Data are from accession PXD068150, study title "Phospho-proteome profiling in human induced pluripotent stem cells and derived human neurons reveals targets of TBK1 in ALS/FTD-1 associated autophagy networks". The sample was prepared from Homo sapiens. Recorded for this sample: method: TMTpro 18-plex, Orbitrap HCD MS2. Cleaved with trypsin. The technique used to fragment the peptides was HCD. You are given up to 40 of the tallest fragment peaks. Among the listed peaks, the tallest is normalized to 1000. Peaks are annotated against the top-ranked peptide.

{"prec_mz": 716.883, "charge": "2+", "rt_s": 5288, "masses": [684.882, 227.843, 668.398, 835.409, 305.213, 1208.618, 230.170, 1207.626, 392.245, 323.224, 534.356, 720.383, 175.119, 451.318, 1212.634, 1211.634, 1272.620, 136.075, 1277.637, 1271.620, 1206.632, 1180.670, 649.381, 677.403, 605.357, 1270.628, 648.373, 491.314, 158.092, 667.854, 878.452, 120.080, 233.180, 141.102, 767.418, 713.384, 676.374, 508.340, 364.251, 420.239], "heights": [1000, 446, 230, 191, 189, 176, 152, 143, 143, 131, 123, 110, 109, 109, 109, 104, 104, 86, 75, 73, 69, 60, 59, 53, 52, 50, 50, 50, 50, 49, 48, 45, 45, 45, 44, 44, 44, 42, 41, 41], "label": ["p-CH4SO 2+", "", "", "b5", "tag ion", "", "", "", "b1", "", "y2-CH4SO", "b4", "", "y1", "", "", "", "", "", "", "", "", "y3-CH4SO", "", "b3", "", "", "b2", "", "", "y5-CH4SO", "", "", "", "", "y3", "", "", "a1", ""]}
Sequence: (+304.21)-SVNDDM(+15.99)K(+304.21) (0.99)
Theoretical neutral mass: 1431.7525 Da | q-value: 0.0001 | Protein: Mediator of RNA polymerase II transcription subunit 14 (MED14, O60244) | Residues: 481-487 | Species: Homo sapiens | Observed mass: 1431.751 Da | Order not shown by the fragments: none